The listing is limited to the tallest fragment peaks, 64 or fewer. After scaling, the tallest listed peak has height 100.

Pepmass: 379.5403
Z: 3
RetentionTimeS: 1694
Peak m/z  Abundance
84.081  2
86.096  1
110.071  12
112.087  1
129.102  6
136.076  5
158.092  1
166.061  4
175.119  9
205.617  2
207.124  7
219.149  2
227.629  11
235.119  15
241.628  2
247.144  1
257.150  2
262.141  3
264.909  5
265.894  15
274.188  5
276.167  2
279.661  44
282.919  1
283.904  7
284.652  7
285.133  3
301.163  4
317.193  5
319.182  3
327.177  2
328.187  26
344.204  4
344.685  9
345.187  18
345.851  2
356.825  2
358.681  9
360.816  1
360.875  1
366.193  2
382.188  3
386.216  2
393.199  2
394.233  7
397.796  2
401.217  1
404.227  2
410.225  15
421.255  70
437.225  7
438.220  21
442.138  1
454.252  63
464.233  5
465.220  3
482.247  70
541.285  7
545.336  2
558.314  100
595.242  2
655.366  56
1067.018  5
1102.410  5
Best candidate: RSTHPHFVR
Certainty: firm
Mods: none | Chemical formula: C50H77N19O12 | Calculated mass: 1135.5999 Da | Cleavages seen: 6 of 8 | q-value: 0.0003 | Measured neutral mass: 1135.599 Da | Stretches of unproven order: R1-T3
Interpreted peaks:
| m/z | ion |
|---|---|
| 110.071 | imm(H) |
| 112.087 | imm(R-17) |
| 158.092 | y1-17 |
| 175.119 | y1 |
| 207.124 | internal HP-28 |
| 219.149 | internal FV-28 |
| 235.119 | internal HP |
| 241.628 | b4^2 |
| 247.144 | internal FV |
| 274.188 | y2 |
| 279.661 | y4^2 |
| 285.133 | internal HF |
| 317.193 | a3 |
| 327.177 | b3-18 |
| 328.187 | y5^2 |
| 345.187 | b3 |
| 358.681 | b6^2 |
| 382.188 | internal PHF |
| 404.227 | y3-17 |
| 421.255 | y3 |
| 454.252 | a4 |
| 464.233 | b4-18 |
| 465.220 | b4-17 |
| 482.247 | b4 |
| 541.285 | y4-17 |
| 558.314 | y4 |
| 655.366 | y5 |

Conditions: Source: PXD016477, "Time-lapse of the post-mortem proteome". The sample originates from Mus musculus. Experimental condition: strain: CBB6F1; material: mandible (dentary); genotype: wild type; treatment: post-mortem at 21 °C; time: 24 h post-mortem. Proteolysis was carried out with trypsin. The spectra were recorded on Q Exactive.